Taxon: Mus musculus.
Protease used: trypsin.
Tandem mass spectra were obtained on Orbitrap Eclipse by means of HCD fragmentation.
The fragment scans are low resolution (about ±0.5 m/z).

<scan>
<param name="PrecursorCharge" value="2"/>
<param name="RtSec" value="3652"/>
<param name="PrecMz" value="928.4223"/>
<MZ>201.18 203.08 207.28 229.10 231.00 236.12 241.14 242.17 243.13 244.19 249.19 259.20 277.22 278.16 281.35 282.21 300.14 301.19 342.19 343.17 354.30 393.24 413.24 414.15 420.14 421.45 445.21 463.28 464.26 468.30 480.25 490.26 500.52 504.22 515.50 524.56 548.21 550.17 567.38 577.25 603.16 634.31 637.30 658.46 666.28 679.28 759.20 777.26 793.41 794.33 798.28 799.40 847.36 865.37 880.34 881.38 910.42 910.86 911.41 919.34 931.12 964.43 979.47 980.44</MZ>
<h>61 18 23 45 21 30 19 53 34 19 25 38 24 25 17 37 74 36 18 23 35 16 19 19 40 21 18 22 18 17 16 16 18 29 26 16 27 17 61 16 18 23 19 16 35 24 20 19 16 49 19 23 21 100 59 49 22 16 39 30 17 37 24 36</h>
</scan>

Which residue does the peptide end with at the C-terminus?
Residue: lysine (K).

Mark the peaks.
278.16: y_2 +MK; 480.25: y_4 +DS; 567.38: y_5 +S; 666.28: y_6 +V; 794.33: y_7 +Q; 865.37: y_8 +A; 964.43: y_9 +V; 799.40: y_14²⁺; 259.20: b_2 +EE; 777.26: b_6; 550.17: y_5-NH3; 847.36: y_8-H2O; 241.14: b_2-H2O; 231.00: a_2; 919.34: precursor-H2O²⁺

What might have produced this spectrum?
EELQNYDVAQVSDSMK (prob. 0.99)

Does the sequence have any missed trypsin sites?
No missed cleavages.